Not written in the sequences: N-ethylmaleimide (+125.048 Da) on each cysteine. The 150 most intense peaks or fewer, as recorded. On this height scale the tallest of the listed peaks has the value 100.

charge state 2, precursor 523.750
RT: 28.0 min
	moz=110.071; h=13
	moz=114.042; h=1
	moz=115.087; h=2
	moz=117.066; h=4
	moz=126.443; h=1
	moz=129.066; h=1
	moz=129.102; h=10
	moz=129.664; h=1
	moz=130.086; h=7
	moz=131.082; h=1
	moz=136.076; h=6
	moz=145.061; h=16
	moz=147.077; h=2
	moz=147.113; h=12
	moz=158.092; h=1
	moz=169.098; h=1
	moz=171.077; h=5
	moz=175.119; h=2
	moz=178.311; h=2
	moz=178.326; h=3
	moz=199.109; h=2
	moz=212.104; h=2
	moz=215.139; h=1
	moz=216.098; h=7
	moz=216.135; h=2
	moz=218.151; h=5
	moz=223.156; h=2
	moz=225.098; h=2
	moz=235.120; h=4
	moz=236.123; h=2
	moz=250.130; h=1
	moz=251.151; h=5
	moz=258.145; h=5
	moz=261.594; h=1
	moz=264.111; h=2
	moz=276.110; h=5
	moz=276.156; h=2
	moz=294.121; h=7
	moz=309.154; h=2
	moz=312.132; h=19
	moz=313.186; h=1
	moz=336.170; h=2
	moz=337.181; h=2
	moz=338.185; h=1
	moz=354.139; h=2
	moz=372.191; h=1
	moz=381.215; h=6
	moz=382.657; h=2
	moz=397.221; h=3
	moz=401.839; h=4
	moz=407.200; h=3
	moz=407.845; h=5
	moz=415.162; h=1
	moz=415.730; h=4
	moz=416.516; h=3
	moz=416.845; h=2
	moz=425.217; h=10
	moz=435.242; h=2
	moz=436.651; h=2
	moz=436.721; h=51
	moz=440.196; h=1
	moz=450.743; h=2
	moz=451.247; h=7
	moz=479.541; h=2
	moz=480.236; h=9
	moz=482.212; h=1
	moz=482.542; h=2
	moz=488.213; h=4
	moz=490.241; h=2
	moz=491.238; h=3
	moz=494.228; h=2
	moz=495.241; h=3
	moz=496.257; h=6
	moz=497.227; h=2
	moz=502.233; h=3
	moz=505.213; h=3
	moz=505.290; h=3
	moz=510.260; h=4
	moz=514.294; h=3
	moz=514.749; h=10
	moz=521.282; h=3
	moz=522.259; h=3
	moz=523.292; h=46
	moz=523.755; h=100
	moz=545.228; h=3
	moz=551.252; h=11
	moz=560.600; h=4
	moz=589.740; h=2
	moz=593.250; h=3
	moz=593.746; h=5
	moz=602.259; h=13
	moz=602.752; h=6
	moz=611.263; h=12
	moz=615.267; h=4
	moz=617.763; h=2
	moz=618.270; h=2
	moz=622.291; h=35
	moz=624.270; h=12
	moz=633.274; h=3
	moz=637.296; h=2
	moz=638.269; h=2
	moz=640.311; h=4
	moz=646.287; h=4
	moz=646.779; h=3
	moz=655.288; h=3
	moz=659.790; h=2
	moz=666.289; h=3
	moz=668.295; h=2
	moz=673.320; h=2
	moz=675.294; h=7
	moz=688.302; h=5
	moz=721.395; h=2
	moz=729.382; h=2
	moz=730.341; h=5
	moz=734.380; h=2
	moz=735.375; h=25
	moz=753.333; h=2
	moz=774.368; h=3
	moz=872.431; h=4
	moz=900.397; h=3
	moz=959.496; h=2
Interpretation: SSHLAGSMEK
Reliability: secure
Mods: none
Formula: C42H71N13O16S
Intensity explained: 56%
Bond coverage: 9 of 9
Order not shown by the fragments: none
Labelled peaks:
m/z 110.071: immonium H
m/z 117.066: int. GS-CO
m/z 129.066: int. AG
m/z 129.102: y1-H2O
m/z 130.086: y1-NH3
m/z 145.061: int. GS
m/z 147.077: a2
m/z 147.113: y1
m/z 216.098: int. AGS
m/z 223.156: int. HL-CO
m/z 225.098: int. SH
m/z 251.151: int. HL
m/z 258.145: y2-H2O
m/z 276.156: y2
m/z 294.121: b3-H2O
m/z 312.132: b3
m/z 338.185: int. SHL
m/z 397.221: a4
m/z 407.200: y3
m/z 425.217: b4
m/z 436.721: y8^2+
m/z 480.236: y9^2+
m/z 494.228: y4
m/z 496.257: b5
m/z 514.749: parent-H2O^2+
m/z 523.755: parent^2+
m/z 551.252: y5
m/z 622.291: y6
m/z 640.311: b7
m/z 735.375: y7
m/z 753.333: b8-H2O
m/z 872.431: y8
m/z 900.397: b9

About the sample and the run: Species in the dataset: Yarrowia lipolytica and Rhodotorula toruloides. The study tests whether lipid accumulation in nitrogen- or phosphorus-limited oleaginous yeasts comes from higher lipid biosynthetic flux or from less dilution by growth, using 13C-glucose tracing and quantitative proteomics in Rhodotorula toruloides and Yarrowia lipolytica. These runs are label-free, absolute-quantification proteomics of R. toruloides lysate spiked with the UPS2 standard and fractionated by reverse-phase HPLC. Sample conditions: strain: IFO0880; material: cells; method: label-free data-dependent acquisition, Orbitrap Fusion Lumos. Peptides were produced with trypsin as the protease. Peptide fragmentation: HCD.